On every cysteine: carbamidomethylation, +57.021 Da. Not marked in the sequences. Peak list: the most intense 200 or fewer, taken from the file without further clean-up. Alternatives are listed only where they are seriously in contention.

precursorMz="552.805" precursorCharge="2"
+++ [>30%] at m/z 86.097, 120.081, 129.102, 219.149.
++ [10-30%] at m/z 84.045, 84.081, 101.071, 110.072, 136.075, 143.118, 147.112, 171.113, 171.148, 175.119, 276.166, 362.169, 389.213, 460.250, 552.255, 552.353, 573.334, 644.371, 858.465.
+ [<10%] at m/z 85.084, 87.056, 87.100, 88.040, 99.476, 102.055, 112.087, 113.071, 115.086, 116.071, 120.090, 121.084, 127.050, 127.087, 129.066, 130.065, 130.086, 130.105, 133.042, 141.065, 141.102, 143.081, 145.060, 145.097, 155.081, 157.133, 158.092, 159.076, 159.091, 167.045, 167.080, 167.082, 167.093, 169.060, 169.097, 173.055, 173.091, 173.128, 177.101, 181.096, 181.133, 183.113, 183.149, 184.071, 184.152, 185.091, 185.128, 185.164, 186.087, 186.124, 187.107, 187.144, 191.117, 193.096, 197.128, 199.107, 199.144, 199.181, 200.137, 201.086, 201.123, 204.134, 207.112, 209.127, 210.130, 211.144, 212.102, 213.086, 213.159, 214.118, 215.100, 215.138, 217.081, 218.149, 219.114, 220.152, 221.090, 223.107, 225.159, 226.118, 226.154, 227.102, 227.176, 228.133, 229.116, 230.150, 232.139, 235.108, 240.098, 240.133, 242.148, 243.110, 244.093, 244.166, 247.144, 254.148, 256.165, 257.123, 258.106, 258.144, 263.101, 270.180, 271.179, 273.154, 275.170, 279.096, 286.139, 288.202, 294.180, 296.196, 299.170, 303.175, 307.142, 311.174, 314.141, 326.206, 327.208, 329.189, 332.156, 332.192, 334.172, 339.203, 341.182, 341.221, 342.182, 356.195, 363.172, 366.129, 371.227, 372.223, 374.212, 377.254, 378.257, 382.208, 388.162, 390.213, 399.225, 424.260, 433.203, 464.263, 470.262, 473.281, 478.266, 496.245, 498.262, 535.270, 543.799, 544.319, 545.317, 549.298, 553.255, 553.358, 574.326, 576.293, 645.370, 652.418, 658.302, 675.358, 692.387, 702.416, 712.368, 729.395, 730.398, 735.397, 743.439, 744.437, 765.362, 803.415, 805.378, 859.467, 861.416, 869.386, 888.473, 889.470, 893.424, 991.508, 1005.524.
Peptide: VFDVALAGGGAK
Chance of being right: 99%
Modified residues: none | Monoisotopic mass: 1103.5975 Da | Cleavages seen: 11 of 11 | From protein: ABC1 atypical kinase-like domain-containing protein (PHATR_46850, B5Y3Z3) | Protein positions: 443-454 | Taxon: Phaeodactylum tricornutum | Measured neutral mass: 1103.595 Da | Order taken from the database: none
Assignments:
  84.08 immonium K-NH3
  85.08 immonium K-NH3 13C
  86.10 immonium L/I
  87.10 immonium L/I 13C
  88.04 immonium D
  101.07 AG-CO internal
  120.08 immonium F
  121.08 immonium F 13C
  129.07 AG internal
  129.10 y1-H2O
  130.09 y1-NH3
  130.11 y1-H2O 13C
  143.12 VA-CO internal
  147.11 y1
  157.13 AL-CO internal
  171.11 VA internal
  185.13 AL internal
  186.09 AGG internal
  187.11 DV-CO internal
  200.14 y2-H2O
  201.12 y2-NH3
  215.10 DV internal
  218.15 y2
  219.15 a2
  220.15 a2 13C
  235.11 FD-CO internal
  242.15 LAG internal
  243.11 AGGG internal
  247.14 b2
  256.17 ALA internal
  258.14 y3-NH3
  263.10 FD internal
  275.17 y3
  286.14 DVA internal
  299.17 LAGG internal
  332.19 y4
  334.17 a3
  362.17 b3
  363.17 b3 13C
  372.22 y9^2+
  389.21 y5
  390.21 y5 13C
  399.23 DVAL internal
  433.20 FDVA internal
  460.25 y6
  543.80 precursor-H2O^2+
  573.33 y7
  644.37 y8
  645.37 y8 13C
  743.44 y9
  744.44 y9 13C
  858.47 y10
  859.47 y10 13C
  1005.52 y11

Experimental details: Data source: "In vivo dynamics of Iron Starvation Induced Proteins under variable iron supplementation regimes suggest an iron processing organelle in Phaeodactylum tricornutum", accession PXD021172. Organism of origin: Phaeodactylum tricornutum. The sample: material: cells. Digestion of the proteins employed trypsin. Measured on Q Exactive Plus.